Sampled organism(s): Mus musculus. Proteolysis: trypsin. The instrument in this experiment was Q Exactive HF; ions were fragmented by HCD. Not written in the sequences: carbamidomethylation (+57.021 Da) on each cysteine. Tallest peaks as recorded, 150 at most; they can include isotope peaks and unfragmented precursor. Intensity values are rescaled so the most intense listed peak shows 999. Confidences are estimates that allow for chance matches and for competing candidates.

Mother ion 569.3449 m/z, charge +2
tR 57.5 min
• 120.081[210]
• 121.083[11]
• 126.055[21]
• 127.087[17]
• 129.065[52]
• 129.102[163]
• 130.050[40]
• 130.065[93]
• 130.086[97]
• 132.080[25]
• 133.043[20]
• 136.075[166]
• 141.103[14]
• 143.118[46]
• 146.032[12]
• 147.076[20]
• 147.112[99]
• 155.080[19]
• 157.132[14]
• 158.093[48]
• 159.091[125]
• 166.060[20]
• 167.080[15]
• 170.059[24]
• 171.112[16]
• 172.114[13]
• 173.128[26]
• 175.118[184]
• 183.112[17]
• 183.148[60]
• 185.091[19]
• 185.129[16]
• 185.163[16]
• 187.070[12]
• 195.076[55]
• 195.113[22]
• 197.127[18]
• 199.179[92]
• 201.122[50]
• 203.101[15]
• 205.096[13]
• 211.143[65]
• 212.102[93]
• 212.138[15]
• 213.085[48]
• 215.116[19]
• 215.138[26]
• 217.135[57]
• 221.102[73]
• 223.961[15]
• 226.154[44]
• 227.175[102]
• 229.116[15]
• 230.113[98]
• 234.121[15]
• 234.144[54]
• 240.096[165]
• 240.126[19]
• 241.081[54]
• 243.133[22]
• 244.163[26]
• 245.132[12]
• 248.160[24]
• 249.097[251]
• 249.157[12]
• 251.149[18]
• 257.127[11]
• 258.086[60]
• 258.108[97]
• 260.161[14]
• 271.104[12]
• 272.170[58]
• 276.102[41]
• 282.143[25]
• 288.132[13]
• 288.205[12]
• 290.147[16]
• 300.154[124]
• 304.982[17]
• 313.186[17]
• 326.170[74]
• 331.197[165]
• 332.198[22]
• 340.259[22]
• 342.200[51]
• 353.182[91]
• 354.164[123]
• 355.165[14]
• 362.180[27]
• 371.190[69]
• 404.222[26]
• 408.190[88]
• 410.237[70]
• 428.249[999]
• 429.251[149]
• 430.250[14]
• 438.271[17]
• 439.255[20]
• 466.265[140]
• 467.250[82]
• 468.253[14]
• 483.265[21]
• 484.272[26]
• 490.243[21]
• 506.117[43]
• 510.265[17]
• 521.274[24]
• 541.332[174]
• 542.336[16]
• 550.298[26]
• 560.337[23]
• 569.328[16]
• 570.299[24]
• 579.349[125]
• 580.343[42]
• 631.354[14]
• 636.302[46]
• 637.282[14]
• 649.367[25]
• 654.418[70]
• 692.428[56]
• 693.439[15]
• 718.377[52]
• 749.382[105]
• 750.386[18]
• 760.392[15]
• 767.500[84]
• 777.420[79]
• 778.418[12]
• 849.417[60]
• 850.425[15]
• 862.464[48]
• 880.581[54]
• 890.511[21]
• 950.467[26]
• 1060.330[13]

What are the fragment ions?
147.112 = y1 +K, 234.144 = y2 +S, 331.197 = y3 +P, 428.249 = y4 +P, 541.332 = y5 +L, 654.418 = y6 +I, 767.500 = y7 +L, 880.581 = y8 +I, 258.108 = b2 +QE, 371.190 = b3 +I, 484.272 = b4 +L, 129.102 = y1-H2O, 130.086 = y1-NH3, 313.186 = y3-H2O, 410.237 = y4-H2O, 240.096 = b2-H2O, 241.081 = b2-NH3, 353.182 = b3-H2O, 354.164 = b3-NH3, 466.265 = b4-H2O, 467.250 = b4-NH3, 579.349 = b5-H2O, 692.428 = b6-H2O, 230.113 = a2, 560.337 = precursor-H2O²⁺, 167.080 = int(PS-H2O), 183.148 = int(LP-CO), 185.091 = int(PS), 195.113 = int(PP), 199.179 = int(IL-CO), 211.143 = int(LP), 215.138 = int(EI-CO), 227.175 = int(IL), 243.133 = int(EI), 282.143 = int(PPS), 340.259 = int(ILI), 332.198 = y3 isotope, 355.165 = b3-NH3 isotope, 429.251 = y4 isotope, 468.253 = b4-NH3 isotope, 542.336 = y5 isotope

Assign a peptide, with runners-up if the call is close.
QEILILPPSK
Probability correct: 99%

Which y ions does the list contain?
y1, y2, y3, y4, y5, y6, y7 and y8.